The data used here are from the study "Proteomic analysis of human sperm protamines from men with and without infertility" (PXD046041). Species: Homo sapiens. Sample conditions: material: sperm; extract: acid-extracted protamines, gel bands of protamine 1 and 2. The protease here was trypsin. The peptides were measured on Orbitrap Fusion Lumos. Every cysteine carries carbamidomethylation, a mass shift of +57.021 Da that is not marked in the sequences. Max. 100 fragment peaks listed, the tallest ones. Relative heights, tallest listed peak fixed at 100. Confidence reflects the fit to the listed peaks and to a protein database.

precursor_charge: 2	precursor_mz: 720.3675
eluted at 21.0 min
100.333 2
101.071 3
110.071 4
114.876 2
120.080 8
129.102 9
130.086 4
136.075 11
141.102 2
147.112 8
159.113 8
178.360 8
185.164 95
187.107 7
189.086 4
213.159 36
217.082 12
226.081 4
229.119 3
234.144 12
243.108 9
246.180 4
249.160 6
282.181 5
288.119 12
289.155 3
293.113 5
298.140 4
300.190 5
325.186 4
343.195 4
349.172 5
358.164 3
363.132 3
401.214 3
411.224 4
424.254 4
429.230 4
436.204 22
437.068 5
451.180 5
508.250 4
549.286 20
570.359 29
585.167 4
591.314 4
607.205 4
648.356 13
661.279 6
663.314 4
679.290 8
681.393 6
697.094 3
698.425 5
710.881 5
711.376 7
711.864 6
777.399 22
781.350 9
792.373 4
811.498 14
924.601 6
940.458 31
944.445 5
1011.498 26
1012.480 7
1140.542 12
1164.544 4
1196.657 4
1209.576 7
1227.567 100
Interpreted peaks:
m/z 147.11: y1
m/z 234.14: y2
m/z 349.17: y3
m/z 436.20: y4
m/z 549.29: y5
m/z 648.36: y6
m/z 777.40: y7
m/z 940.46: y8
m/z 1011.50: y9
m/z 1140.54: y10
m/z 1227.57: y11
m/z 213.16: b2
m/z 300.19: b3
m/z 429.23: b4
m/z 792.37: b7
m/z 129.10: y1-H2O
m/z 130.09: y1-NH3
m/z 1209.58: y11-H2O
m/z 282.18: b3-H2O
m/z 411.22: b4-H2O
m/z 185.16: a2
m/z 711.86: precursor-NH3 2+
m/z 159.11: int. VS-CO
m/z 187.11: int. VS
m/z 189.09: int. SE-CO
m/z 217.08: int. SE
m/z 229.12: int. EV
m/z 288.12: int. SEA
m/z 293.11: int. YE
m/z 451.18: int. SEAY
m/z 136.08: imm. Y
Best candidate: LVSEAYEVLSDSK
Match confidence: 99%
Mods: none; Calculated mass: 1438.7191 Da; Precursor mass error: +0.9 ppm; Share of listed intensity explained: 70%; Species: Homo sapiens; Observed mass: 1438.720 Da